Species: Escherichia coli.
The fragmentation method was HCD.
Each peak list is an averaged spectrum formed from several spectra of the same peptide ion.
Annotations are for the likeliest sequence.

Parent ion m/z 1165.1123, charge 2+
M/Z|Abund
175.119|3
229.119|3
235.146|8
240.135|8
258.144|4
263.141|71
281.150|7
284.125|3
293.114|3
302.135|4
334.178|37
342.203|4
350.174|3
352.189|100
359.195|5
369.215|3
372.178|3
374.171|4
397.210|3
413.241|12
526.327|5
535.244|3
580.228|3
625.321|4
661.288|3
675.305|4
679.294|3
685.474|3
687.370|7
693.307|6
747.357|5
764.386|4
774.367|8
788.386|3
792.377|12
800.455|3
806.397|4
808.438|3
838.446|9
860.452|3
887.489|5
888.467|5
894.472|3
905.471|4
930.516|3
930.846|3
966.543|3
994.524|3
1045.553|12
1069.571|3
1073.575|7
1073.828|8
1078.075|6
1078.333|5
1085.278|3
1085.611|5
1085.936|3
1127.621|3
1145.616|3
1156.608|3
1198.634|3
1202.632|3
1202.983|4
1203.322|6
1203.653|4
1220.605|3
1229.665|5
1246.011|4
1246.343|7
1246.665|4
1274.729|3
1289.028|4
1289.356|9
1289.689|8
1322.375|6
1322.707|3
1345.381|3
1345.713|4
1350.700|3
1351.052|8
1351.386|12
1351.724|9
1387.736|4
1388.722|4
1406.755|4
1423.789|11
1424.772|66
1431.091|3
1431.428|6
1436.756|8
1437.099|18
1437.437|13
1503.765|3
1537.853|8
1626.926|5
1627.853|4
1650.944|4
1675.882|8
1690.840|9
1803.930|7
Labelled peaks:
| m/z | ion |
|---|---|
| 359.20 | y3 |
| 687.37 | y6 |
| 800.46 | y7 |
| 1127.62 | y10 |
| 1424.77 | y13 |
| 1537.85 | y14 |
| 1650.94 | y15 |
| 258.14 | b3 |
| 679.29 | b6 |
| 792.38 | b7 |
| 905.47 | b8 |
| 1406.76 | y13-H2O |
| 1078.08 | y19-H2O²⁺ |
| 240.14 | b3-H2O |
| 661.29 | b6-H2O |
| 774.37 | b7-H2O |
| 764.39 | a7 |
| 1156.61 | precursor-NH3²⁺ |
| 372.18 | int(EEL) |
| 535.24 | int(YEEL) |
| 625.32 | int(PQ[Deamidated]ADLV) |
First choice: VGTYEELIPQ[Deamidated]ADLVINLTPDK
How sure: 90%
Elemental formula: C105H169N23O36 | Calculated monoisotopic mass: 2328.2101 Da | Backbone bonds with an ion: 8 of 20 | Species: Escherichia coli